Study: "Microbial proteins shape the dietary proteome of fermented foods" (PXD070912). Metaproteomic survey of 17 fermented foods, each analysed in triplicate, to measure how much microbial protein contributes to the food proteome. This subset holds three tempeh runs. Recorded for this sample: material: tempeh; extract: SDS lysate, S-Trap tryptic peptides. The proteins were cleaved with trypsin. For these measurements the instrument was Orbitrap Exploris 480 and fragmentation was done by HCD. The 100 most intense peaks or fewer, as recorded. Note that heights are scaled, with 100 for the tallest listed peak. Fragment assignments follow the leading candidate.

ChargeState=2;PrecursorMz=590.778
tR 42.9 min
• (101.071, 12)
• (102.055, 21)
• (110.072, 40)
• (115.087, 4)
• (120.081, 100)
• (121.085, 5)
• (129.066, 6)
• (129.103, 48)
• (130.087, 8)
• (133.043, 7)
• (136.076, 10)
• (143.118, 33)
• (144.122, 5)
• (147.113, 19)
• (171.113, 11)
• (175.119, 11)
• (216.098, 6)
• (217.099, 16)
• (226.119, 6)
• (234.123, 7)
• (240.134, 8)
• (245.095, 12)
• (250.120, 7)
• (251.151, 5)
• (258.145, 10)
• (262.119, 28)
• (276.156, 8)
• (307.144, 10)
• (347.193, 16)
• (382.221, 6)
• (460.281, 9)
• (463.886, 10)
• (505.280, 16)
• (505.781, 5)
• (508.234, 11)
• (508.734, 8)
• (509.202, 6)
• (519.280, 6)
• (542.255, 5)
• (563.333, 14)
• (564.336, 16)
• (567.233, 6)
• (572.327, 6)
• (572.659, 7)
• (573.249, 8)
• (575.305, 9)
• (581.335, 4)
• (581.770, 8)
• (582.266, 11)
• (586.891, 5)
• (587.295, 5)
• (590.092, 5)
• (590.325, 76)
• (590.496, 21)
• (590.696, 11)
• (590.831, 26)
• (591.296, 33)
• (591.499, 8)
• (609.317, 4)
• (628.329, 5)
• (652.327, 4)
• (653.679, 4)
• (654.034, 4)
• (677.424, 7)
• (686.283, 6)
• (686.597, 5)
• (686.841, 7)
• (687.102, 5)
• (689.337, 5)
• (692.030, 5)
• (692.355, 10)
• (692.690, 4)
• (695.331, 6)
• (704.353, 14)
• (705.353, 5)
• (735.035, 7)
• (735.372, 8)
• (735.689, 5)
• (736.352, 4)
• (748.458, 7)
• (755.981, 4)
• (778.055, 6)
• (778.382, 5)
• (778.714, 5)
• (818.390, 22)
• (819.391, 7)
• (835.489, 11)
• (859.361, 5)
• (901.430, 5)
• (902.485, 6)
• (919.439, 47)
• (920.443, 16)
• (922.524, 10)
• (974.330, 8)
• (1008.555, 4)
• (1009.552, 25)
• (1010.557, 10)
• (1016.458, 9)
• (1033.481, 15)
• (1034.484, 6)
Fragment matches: 102.06 imm(E), 120.08 imm(F), 121.09 imm(F) M+1, 129.10 y1-H2O, 130.09 y1-NH3, 147.11 y1, 234.12 a2, 245.10 b2-NH3, 258.15 y2-H2O, 262.12 b2, 276.16 y2, 347.19 y3, 460.28 y4, 508.23 y9-H2O++, 508.73 y9-H2O++ M+1, 575.31 y5, 581.77 precursor-H2O++, 582.27 precursor-NH3++, 704.35 y6, 705.35 y6 M+1, 818.39 y7, 819.39 y7 M+1, 901.43 y8-H2O, 919.44 y8, 920.44 y8 M+1, 1016.46 y9-NH3, 1033.48 y9, 1034.48 y9 M+1
Assignment: FNTNEDIAEK
ID confidence: 99%
Share of listed intensity explained: 41%
Cleavages seen: 9 of 9
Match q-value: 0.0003
Precursor neutral mass: 1179.541 Da
Residues the ladder does not order: none